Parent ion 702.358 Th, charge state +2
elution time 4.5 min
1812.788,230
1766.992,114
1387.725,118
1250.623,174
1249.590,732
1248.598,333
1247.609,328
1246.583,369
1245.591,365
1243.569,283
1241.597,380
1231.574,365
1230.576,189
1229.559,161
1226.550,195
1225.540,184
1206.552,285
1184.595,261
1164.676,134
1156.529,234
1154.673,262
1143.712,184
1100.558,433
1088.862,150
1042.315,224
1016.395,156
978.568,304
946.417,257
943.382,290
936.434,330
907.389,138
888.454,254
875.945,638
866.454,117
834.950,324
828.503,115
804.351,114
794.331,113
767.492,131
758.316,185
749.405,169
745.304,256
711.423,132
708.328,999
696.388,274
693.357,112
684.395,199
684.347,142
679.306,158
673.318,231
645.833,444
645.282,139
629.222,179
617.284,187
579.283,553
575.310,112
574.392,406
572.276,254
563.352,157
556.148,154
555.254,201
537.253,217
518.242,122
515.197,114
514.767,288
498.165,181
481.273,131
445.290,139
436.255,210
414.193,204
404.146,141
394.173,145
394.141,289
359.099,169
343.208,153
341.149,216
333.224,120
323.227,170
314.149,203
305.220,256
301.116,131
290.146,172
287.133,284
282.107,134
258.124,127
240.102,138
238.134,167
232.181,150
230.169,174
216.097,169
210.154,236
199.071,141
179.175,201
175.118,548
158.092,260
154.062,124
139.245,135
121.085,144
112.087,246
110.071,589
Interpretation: [TMTpro]-YIDEQFER
How sure: very likely, 95%
Mods: a TMTpro tag on the N-terminus | Formula: C57[13C]7H95N13[15N]2O20 | Monoisotopic mass: 1402.7053 Da | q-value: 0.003 | Protein's organism: Homo sapiens | Precursor neutral mass: 1402.701 Da | Cleavage: one end was not made by the enzyme
Matched peaks:
  112.087 R-17 immonium
  158.092 y1-17
  175.118 y1
  287.133 y2-17
  290.146 y4^2
  563.352 b2-18
  579.283 y4
  693.357 precursor-18^2
  696.388 b3
  708.328 y5
  936.434 y7
  1100.558 b6

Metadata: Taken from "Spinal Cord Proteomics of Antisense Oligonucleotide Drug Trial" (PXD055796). Source species: Homo sapiens. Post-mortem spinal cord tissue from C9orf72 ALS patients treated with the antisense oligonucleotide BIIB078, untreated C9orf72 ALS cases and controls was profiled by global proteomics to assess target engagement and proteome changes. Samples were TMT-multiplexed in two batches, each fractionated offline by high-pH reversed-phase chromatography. Protease: trypsin. Instrument used: Orbitrap Astral. Fragmentation used: HCD.